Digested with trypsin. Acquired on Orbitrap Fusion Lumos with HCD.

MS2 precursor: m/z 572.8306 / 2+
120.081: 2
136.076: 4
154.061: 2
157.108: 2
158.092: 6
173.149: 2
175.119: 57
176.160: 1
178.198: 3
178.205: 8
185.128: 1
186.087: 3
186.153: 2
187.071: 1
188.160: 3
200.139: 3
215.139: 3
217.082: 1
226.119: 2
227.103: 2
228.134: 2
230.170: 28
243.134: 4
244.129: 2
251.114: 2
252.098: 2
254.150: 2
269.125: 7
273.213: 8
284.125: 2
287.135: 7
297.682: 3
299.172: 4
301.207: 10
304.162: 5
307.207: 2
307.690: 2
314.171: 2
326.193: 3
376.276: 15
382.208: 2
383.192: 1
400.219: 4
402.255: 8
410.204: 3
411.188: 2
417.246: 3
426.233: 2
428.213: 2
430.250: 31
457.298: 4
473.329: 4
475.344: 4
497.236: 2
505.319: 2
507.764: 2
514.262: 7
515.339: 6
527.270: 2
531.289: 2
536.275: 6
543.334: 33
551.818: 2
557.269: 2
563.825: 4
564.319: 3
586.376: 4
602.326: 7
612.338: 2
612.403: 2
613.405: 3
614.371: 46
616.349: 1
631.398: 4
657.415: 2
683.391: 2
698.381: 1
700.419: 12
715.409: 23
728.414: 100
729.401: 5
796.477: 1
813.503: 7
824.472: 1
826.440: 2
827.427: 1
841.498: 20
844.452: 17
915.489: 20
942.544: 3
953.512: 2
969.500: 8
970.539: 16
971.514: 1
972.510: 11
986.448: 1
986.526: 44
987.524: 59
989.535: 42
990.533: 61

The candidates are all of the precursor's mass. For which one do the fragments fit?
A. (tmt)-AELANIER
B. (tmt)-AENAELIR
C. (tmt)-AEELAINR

Answer: A
How many b and y ions does each candidate match? 14 for A, 6 for B and 7 for C.

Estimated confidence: very strong, 99%
Marked peaks: 157.108 -> y1-H2O, 158.092 -> y1-NH3, 175.119 -> y1, 185.128 -> int. LA, 186.087 -> int. AN, 200.139 -> int. NI-CO, 215.139 -> int. EL-CO, 228.134 -> int. NI, 230.170 -> tag ion, 243.134 -> int. EL, 273.213 -> a1, 287.135 -> y2-NH3, 299.172 -> int. LAN, 301.207 -> b1, 304.162 -> y2, 314.171 -> int. ELA, 400.219 -> y3-NH3, 402.255 -> a2, 417.246 -> y3, 428.213 -> int. ELAN, 430.250 -> b2, 514.262 -> y4-NH3, 515.339 -> a3, 531.289 -> y4, 543.334 -> b3, 563.825 -> precursor-H2O^2+, 564.319 -> precursor-NH3^2+, 586.376 -> a4, 602.326 -> y5, 614.371 -> b4, 698.381 -> y6-NH3, 700.419 -> a5, 715.409 -> y6, 728.414 -> b5, 813.503 -> a6, 824.472 -> b6-NH3, 826.440 -> y7-H2O, 827.427 -> y7-NH3, 841.498 -> b6, 844.452 -> y7, 942.544 -> a7, 953.512 -> b7-NH3, 970.539 -> b7